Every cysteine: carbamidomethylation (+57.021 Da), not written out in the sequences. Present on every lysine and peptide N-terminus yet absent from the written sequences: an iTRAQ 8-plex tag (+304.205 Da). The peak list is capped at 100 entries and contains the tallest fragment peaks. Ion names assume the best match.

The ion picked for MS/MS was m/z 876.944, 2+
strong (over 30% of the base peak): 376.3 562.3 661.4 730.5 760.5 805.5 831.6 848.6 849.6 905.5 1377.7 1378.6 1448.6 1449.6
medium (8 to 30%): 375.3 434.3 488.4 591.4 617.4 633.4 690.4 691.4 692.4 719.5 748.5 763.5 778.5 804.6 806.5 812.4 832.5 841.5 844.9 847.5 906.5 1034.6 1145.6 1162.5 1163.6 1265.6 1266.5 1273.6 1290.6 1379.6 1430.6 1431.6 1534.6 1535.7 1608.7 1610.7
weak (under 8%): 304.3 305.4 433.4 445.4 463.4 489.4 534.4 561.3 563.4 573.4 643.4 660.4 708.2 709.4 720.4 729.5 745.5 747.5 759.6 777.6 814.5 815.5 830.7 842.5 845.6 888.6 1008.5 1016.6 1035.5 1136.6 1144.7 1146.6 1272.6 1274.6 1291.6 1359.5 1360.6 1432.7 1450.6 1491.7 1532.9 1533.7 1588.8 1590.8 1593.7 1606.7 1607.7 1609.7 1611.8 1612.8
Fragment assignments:
* 375.3 = y3 +LSR
* 488.4 = y4 +I
* 617.4 = y5 +E
* 745.5 = y6 +Q
* 905.5 = y7 +C
* 1034.6 = y8 +E
* 1162.5 = y9 +Q
* 1290.6 = y10 +Q
* 1377.7 = y11 +S
* 376.3 = b1 +A
* 463.4 = b2 +S
* 591.4 = b3 +Q
* 719.5 = b4 +Q
* 848.6 = b5 +E
* 1008.5 = b6 +C
* 1136.6 = b7 +Q
* 1265.6 = b8 +E
* 1491.7 = b10 +IL
* 1016.6 = y8-H2O
* 1145.6 = y9-NH3
* 1272.6 = y10-H2O
* 1273.6 = y10-NH3
* 445.4 = b2-H2O
* 573.4 = b3-H2O
* 831.6 = b5-NH3
* 691.4 = a4
* 489.4 = y4 M+1
* 720.4 = b4 M+1
* 832.5 = b5-NH3 M+1
* 906.5 = y7 M+1
* 1035.5 = y8 M+1
* 1146.6 = y9-NH3 M+1
* 1163.6 = y9 M+1
* 1266.5 = b8 M+1
* 1274.6 = y10-NH3 M+1
* 1291.6 = y10 M+1
Proposed sequence: ASQQECQEILSR 99%
Modified residues: only the fixed ones | Formula: C64[13C]7H121N22[15N]O26S | Calculated mass: 1751.8779 Da | Intensity explained: 35% | Bond coverage: 10 of 11 | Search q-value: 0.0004 | Order not fixed by the main ion series: S11-R12

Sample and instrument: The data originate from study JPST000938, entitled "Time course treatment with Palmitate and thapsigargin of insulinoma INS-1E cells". Sampled organism(s): Rattus rattus. Recorded for this sample: material: INS-1E insulinoma cells; strain: INS-1E. Proteolysis: trypsin. Tandem mass spectra were obtained on LTQ Orbitrap Velos by means of CID fragmentation. The fragment scans are low resolution (about ±0.5 m/z).